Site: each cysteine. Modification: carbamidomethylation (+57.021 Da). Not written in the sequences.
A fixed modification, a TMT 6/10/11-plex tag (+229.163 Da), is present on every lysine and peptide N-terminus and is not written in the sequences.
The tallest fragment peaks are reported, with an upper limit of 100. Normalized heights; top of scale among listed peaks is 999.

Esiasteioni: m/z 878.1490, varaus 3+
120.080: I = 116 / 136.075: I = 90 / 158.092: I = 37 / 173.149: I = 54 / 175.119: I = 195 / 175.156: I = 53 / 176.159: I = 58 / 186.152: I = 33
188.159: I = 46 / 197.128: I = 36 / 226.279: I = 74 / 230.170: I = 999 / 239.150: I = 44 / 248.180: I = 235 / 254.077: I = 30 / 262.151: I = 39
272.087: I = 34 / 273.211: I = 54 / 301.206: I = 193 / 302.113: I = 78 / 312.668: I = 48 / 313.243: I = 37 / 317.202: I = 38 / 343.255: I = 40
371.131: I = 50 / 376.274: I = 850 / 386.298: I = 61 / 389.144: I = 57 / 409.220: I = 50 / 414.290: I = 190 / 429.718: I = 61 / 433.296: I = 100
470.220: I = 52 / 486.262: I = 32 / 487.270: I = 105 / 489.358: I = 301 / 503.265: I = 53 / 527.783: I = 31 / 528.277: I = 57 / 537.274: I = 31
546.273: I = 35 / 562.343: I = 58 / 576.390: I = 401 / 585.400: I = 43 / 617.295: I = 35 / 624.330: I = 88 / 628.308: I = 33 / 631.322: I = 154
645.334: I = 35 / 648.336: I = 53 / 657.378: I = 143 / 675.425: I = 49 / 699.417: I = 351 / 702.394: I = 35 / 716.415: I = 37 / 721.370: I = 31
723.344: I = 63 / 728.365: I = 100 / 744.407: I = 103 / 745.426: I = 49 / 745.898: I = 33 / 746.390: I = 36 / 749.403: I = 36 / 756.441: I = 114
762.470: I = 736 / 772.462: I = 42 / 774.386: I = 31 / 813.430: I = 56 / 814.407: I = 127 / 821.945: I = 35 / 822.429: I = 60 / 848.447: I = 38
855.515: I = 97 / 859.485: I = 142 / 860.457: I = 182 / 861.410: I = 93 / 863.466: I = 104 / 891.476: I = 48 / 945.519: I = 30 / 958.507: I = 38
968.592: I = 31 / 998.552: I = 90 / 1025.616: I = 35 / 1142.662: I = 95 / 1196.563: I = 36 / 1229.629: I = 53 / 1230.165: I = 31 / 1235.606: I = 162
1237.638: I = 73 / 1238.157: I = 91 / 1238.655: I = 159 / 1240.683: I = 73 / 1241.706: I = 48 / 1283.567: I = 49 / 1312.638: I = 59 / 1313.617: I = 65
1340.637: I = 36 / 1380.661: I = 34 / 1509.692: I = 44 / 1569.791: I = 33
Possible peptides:
1. SGEQIFTQDVRPEQLLEGK	99%
PTMs: only the fixed ones
Theoretical neutral mass: 2631.4274 Da
Bonds covered: 11 of 18
Protein: Caskin-2 (CASKIN2, Q8WXE0)
Taxon: Homo sapiens
Labelled peaks: 230.170 = whole tag | 376.274 = y1+ | 699.417 = y10++ | 1235.606 = b9+ | 631.322 = b4+ | 120.080 = imm F | 744.407 = b5+ | 433.296 = y2+ | 1142.662 = y8+ | 562.343 = y3+ | 503.265 = b3+ | 675.425 = y4+ | 891.476 = b6+ | 317.202 = b1+ | 716.415 = a5+ | 745.898 = b11++

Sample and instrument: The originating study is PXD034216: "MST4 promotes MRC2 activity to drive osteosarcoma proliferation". The sample is from Homo sapiens. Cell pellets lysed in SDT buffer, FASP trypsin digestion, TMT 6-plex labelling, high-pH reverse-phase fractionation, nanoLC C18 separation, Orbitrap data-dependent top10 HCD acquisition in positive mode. Sample details: strain: SaOS-2; material: osteosarcoma cells; tmt mix: MST4 overexpression and empty vector control, three replicates each. The protein sample was treated with trypsin for digestion. Spectra were acquired by HCD fragmentation; the instrument was Orbitrap Fusion.